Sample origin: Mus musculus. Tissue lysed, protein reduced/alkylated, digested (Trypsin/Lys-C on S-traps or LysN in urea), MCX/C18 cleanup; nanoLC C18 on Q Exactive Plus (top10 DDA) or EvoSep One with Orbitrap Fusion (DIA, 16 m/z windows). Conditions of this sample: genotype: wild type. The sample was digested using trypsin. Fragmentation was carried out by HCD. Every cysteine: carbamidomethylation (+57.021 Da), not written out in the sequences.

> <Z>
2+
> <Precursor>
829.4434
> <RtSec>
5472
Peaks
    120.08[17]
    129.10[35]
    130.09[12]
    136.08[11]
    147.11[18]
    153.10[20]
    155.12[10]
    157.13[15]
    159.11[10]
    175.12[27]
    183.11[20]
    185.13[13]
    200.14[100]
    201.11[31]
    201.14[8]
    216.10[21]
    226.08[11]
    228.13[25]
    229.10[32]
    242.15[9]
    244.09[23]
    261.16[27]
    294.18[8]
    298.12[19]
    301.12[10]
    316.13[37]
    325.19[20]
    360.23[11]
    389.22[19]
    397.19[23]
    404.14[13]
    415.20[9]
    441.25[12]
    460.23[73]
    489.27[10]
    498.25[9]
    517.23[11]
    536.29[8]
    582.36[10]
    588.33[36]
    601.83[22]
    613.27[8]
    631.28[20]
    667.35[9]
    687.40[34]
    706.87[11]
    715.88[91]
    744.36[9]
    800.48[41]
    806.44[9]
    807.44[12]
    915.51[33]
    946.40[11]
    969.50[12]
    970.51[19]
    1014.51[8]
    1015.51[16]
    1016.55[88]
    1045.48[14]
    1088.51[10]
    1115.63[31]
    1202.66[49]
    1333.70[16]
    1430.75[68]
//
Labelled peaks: 200.14 -> a2+; 715.88 -> y13++; 1016.55 -> y9+; 460.23 -> y4+; 1430.75 -> y13+; 1202.66 -> y11+; 800.48 -> y7+; 316.13 -> int(PMS); 588.33 -> y5+; 687.40 -> y6+; 915.51 -> y8+; 229.10 -> int(PM); 1115.63 -> y10+; 201.11 -> int(PM-CO); 175.12 -> y1+; 228.13 -> b2+; 601.83 -> y11++; 631.28 -> int(PMSVTD); 325.19 -> b3+; 298.12 -> int(PMS-H2O); 1333.70 -> y12+; 706.87 -> y13-H2O++; 667.35 -> y12++; 415.20 -> int(PMSV)
Top candidate: NLPMSVTDIVKPGMR
Reliability: 0.99
Modifications: none
Error: +1.9 ppm
Backbone bonds with an ion: 11 of 14
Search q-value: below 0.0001
From protein: DnaJ homolog subfamily B member 4 (Dnajb4, Q9D832)
Organism: Mus musculus
Observed mass: 1656.872 Da
Order not fixed by the main ion series: N1-L2, P12-M14